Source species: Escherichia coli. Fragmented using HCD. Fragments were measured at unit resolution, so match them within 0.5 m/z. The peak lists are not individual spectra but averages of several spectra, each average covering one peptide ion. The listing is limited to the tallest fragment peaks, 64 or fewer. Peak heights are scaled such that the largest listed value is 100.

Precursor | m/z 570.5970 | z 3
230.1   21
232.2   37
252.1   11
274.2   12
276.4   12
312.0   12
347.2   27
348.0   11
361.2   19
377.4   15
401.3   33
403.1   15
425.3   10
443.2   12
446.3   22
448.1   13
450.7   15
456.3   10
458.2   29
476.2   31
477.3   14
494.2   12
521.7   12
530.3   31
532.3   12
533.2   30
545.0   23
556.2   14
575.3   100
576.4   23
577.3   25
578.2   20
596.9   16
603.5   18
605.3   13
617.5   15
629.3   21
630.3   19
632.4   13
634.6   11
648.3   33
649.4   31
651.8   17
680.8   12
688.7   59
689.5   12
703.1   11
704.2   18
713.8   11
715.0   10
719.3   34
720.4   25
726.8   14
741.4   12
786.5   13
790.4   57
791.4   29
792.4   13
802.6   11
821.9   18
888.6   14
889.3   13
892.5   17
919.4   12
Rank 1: VDADVEYQAAASEWR, probability 0.99
Modifications: none
Monoisotopic mass: 1708.7693 Da
Bonds covered: 7 of 14
Protein: Sulfite reductase [NADPH] flavoprotein alpha-component (cysJ, P38038)
Location: 184-198
Residues the ladder does not order: V1-D4, V5-E6, Y7-Q8, S12-E13, W14-R15
Peaks accounted for: 361.2 (y2), 401.3 (b4), 577.3 (y4), 629.3 (b6), 648.3 (y5), 719.3 (y6), 790.4 (y7), 791.4 (y7 M+1)